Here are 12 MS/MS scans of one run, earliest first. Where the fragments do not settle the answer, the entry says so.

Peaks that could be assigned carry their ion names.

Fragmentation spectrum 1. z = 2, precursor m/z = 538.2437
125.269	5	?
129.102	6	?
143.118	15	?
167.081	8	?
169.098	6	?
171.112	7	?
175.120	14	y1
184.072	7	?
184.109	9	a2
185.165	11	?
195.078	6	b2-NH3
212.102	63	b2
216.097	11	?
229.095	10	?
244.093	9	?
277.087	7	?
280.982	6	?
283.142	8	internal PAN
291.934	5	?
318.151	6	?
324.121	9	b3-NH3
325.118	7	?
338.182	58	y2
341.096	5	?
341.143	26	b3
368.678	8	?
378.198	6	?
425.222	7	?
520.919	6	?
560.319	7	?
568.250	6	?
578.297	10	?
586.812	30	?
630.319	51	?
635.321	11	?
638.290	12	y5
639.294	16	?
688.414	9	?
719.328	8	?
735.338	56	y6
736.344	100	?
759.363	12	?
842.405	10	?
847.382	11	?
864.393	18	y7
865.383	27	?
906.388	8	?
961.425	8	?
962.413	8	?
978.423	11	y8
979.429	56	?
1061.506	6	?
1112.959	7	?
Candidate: PNEPANDYR, confident
Calculated mass: 1074.4730 Da; Mass error: -0.2 ppm

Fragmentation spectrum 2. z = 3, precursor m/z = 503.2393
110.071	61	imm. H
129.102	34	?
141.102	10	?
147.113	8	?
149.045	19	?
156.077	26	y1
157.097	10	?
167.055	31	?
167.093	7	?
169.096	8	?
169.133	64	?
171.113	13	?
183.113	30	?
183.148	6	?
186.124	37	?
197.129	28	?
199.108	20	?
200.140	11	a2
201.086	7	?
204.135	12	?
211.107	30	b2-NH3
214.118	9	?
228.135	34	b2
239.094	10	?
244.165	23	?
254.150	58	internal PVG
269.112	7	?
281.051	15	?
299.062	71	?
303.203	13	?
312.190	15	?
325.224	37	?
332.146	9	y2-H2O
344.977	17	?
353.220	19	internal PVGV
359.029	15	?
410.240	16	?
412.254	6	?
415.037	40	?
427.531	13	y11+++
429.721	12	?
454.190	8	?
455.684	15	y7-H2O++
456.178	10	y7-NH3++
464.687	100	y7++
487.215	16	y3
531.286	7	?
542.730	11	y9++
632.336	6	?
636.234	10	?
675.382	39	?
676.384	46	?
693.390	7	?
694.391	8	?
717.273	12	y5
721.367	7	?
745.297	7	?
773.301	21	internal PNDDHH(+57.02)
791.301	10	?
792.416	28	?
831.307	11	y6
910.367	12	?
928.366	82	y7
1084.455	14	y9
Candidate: LNPVGVPNDDHH(+57.02)H, tentative or LNPVGVPNDDH(+57.02)HH, doubtful
The doubt is over which residue is modified.

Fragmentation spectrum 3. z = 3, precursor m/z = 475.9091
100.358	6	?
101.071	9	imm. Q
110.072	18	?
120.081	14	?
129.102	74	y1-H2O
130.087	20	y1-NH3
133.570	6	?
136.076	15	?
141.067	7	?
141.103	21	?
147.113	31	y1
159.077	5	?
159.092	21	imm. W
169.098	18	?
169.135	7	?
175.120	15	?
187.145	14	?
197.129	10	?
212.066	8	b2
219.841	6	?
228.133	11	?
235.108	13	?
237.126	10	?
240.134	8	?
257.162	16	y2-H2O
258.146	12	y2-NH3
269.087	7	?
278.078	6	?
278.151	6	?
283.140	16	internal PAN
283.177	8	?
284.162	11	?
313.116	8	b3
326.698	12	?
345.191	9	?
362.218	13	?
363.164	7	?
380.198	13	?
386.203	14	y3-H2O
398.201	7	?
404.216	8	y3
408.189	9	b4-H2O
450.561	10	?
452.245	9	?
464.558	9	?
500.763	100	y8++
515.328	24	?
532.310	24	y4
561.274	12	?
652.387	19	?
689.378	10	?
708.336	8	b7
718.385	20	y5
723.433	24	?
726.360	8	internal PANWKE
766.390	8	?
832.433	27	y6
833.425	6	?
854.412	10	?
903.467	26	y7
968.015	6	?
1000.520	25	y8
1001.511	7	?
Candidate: N(-17.03)NTIPANWKEQK, doubtful or NN(-17.03)TIPANWKEQK, doubtful
The doubt is over which residue is modified.

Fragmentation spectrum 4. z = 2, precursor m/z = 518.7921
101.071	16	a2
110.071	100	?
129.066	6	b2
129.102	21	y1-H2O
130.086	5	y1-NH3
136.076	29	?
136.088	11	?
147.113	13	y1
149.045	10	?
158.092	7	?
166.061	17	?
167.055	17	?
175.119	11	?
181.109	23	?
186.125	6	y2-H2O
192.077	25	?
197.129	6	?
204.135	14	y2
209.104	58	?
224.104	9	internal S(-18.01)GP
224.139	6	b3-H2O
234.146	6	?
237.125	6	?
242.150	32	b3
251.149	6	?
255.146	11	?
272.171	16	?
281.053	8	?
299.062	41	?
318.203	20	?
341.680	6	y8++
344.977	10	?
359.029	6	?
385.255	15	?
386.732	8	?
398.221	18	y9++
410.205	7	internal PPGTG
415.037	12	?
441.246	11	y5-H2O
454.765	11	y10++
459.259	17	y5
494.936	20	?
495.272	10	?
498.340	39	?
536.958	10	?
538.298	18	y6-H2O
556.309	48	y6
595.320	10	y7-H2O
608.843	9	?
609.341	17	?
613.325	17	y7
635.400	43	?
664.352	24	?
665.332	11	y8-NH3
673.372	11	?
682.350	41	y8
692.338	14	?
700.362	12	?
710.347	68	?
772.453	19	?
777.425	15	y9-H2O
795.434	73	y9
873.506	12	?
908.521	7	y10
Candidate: GAILS(-18.01)GPPGTGK, fairly confident
Calculated mass: 1035.5713 Da; Mass error: -1.6 ppm

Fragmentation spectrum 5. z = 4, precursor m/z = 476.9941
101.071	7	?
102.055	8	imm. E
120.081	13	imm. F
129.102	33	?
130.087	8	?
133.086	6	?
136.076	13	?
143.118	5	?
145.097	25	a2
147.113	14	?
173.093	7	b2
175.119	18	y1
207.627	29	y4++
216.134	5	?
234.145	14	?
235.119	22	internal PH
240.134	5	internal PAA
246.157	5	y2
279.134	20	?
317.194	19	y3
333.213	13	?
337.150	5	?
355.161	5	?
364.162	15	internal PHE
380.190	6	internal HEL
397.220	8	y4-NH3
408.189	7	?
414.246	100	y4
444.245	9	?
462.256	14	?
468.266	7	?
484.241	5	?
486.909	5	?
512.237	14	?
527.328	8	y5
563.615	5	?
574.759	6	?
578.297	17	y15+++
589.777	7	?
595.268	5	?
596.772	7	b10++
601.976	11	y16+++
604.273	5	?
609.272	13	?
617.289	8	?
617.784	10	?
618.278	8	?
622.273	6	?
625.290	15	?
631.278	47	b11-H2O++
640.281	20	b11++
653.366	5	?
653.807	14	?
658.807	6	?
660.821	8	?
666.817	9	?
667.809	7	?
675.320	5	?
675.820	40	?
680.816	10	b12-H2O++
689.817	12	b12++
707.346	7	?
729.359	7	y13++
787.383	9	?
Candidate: TAFKPHELTESVLPAAR with a calcium ion in place of two protons (+37.947 Da); the site is not settled, fairly confident

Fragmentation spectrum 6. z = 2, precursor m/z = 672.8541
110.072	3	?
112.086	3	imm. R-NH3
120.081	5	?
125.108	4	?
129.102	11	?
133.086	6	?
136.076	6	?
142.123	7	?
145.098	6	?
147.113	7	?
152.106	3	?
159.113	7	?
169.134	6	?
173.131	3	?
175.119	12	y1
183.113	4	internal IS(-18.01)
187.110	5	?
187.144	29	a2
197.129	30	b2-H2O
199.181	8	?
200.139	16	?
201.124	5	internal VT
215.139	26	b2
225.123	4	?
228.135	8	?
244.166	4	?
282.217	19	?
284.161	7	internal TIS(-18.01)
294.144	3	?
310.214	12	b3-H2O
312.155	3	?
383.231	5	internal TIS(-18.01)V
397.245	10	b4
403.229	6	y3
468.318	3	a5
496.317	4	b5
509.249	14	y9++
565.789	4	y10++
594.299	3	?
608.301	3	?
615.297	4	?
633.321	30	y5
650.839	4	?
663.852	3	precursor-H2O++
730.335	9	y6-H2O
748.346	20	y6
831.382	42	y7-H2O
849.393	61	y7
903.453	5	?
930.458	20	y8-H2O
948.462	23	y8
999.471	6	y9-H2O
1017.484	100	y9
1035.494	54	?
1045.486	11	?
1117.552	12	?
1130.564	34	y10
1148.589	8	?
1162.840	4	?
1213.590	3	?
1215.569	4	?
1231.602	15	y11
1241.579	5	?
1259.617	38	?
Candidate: LTIS(-18.01)VTDTEVER, tentative or LTISVT(-18.01)DTEVER, doubtful
The doubt is over which residue is modified.

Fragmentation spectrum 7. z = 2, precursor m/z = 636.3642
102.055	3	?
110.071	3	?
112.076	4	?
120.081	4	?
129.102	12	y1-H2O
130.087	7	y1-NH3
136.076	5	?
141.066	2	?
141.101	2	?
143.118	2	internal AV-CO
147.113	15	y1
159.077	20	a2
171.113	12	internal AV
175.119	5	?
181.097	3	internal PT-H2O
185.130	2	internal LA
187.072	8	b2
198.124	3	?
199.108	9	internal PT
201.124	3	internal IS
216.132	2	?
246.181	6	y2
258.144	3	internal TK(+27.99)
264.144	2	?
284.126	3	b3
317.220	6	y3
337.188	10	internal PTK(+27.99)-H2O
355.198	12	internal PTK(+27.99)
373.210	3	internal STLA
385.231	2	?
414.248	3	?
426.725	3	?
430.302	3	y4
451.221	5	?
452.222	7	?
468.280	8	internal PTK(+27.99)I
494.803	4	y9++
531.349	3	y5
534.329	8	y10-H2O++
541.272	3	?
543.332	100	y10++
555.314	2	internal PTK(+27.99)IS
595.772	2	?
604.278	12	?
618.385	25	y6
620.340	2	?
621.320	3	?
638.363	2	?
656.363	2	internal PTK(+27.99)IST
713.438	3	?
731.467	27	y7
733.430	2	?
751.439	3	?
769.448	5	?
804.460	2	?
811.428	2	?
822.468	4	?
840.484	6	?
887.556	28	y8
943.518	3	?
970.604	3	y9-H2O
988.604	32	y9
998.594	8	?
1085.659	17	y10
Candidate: DAPTK(+27.99)ISTLAVK, fairly confident
Calculated mass: 1270.7133 Da; Mass error: +0.5 ppm

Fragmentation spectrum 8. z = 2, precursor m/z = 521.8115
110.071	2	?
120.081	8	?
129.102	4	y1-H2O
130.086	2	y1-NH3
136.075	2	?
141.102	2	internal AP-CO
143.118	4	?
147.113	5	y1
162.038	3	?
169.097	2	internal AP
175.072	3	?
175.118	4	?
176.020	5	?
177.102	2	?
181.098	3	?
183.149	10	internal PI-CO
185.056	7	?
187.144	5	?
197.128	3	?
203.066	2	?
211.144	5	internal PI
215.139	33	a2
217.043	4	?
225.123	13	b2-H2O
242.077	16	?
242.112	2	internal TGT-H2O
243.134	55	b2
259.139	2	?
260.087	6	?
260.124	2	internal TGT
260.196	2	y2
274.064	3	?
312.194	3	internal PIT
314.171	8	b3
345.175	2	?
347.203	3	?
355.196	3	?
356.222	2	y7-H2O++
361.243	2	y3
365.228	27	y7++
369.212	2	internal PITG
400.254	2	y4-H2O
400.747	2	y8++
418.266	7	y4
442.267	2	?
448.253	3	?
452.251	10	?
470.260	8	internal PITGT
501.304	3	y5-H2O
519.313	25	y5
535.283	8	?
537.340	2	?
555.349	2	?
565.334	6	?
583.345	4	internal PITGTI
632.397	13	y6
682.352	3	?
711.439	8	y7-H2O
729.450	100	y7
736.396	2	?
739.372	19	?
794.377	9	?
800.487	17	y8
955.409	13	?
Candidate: (+27.99)-TIAPITGTIK, leaning or T(+27.99)IAPITGTIK, doubtful
The doubt is over which residue is modified.

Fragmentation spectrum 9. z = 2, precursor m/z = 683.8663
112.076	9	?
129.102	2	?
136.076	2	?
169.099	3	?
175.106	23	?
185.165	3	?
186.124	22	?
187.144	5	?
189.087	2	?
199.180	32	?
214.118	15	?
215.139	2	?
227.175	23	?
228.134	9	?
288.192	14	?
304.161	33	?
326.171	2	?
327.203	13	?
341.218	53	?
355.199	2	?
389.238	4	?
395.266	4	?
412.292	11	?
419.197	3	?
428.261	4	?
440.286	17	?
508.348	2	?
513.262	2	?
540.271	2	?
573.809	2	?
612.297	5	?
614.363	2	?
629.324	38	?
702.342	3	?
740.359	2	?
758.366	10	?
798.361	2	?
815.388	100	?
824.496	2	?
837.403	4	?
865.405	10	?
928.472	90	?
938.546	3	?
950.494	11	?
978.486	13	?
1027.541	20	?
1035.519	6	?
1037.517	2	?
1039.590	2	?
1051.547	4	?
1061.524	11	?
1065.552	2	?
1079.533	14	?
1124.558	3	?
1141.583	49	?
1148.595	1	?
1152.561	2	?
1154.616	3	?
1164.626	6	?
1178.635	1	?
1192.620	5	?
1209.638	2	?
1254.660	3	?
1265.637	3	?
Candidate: unassigned

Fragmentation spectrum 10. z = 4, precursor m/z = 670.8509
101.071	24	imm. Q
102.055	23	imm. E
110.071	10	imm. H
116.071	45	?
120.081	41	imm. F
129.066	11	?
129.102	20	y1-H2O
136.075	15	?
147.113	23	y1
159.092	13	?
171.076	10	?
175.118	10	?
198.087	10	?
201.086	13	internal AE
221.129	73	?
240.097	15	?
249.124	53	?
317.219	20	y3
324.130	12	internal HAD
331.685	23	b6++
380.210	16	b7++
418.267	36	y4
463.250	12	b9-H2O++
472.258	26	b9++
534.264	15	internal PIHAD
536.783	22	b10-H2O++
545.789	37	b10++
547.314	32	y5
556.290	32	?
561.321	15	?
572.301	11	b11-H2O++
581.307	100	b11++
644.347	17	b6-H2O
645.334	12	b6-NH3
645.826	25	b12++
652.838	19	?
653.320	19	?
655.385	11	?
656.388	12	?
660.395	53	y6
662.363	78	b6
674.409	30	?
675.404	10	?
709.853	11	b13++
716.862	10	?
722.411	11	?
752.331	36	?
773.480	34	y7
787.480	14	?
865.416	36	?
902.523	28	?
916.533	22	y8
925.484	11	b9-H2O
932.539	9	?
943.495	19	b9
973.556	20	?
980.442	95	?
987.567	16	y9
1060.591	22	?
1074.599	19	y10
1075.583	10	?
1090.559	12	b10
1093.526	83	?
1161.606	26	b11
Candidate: KPIHADPPSFAEQSTSAE(+14.02)ILETGIK, doubtful or KPIHADPPSFAEQSTSAEILE(+14.02)TGIK, doubtful or KPIHADPPSFAE(+14.02)QSTSAEILETGIK, doubtful
The doubt is over which residue is modified.

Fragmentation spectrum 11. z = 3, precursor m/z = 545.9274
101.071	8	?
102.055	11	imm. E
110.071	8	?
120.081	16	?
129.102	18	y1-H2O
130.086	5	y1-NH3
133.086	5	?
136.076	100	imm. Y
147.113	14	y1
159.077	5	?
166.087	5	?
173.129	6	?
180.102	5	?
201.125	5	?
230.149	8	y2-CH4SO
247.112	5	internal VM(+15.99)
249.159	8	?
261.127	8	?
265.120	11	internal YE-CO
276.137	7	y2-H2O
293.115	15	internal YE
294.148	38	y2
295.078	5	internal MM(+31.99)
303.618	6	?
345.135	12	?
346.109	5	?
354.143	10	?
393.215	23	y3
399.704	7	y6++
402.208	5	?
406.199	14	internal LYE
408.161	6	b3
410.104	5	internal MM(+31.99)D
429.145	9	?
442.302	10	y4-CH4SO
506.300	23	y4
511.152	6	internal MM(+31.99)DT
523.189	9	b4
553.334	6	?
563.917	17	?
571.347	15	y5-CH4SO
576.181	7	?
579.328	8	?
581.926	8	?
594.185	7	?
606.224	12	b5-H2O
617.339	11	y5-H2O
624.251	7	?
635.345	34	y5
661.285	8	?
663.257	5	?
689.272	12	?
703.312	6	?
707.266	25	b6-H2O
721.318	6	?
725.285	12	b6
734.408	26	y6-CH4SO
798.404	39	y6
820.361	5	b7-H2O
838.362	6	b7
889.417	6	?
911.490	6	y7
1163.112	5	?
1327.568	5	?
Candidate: IMM(+31.99)DTTLYELVM(+15.99)K, leaning or IM(+31.99)MDTTLYELVM(+15.99)K, doubtful
The doubt is over which residue is modified.

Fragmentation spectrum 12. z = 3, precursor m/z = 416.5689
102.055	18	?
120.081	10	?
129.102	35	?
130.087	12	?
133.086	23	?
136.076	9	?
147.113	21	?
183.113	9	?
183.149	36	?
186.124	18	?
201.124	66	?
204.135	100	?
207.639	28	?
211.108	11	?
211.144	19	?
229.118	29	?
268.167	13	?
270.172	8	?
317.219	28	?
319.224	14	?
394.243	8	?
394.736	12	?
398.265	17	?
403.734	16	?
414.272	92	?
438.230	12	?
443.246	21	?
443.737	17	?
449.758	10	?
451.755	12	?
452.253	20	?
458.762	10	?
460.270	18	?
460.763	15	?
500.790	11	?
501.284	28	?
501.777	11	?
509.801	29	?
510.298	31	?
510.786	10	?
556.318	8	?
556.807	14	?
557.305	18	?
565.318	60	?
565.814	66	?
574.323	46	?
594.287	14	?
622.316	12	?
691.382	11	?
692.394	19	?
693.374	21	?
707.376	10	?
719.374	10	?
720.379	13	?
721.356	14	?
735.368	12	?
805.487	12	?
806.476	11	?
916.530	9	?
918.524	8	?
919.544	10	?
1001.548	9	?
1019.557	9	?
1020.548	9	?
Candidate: no confident match

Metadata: Origin (species): Saccharomyces cerevisiae. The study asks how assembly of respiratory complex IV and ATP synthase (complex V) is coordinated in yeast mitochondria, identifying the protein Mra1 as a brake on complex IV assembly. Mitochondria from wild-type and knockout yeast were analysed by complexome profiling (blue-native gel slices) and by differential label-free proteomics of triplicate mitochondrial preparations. The sample: material: mitochondria. The sample was digested using trypsin. Analysis was carried out on Orbitrap Exploris 480.